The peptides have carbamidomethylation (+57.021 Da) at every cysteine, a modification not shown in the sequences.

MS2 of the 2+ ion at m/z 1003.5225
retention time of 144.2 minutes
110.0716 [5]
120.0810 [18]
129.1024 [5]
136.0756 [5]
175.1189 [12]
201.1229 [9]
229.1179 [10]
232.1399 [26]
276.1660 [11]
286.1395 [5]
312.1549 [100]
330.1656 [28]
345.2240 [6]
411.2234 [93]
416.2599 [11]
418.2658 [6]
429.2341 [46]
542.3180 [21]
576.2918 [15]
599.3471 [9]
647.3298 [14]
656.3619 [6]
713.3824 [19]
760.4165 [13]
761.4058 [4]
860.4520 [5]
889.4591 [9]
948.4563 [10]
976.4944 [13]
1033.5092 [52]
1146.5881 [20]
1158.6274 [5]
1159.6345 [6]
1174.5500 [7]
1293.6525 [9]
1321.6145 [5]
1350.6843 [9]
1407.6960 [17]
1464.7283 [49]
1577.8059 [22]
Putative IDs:
1. [Formyl]-SITVIGGGFLGSELACALGR (confidence 75%)
2. S[Formyl]ITVIGGGFLGSELACALGR (confidence 10%)
3. SIT[Formyl]VIGGGFLGSELACALGR (confidence 5%)
Source protein: Apoptosis-inducing factor 1, mitochondrial (Aifm1, Q9Z0X1); Taxon: Mus musculus
Marked peaks for the first candidate:
110.0716 [5] "?"
120.0810 [18] "Imm-F"
129.1024 [5] "?"
136.0756 [5] "?"
175.1189 [12] "y1"
201.1229 [9] "a2"
229.1179 [10] "b2"
232.1399 [26] "y2"
276.1660 [11] "?"
286.1395 [5] "?"
312.1549 [100] "b3-H2O"
330.1656 [28] "b3"
345.2240 [6] "y3"
411.2234 [93] "b4-H2O"
416.2599 [11] "y4"
418.2658 [6] "?"
429.2341 [46] "b4"
542.3180 [21] "b5"
576.2918 [15] "y5"
599.3471 [9] "?"
647.3298 [14] "y6"
656.3619 [6] "b7"
713.3824 [19] "b8"
760.4165 [13] "y7"
761.4058 [4] "?"
860.4520 [5] "b9"
889.4591 [9] "y8"
948.4563 [10] "?"
976.4944 [13] "y9"
1033.5092 [52] "y10"
1146.5881 [20] "y11"
1158.6274 [5] "?"
1159.6345 [6] "?"
1174.5500 [7] "?"
1293.6525 [9] "y12"
1321.6145 [5] "?"
1350.6843 [9] "y13"
1407.6960 [17] "y14"
1464.7283 [49] "y15"
1577.8059 [22] "y16"

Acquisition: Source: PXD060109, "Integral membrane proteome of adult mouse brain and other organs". Taxonomy: Mus musculus. Sample details: genotype: wild type; material: heart; extract: integral membrane fraction (carbonate-extracted); time: adult. Digested with trypsin.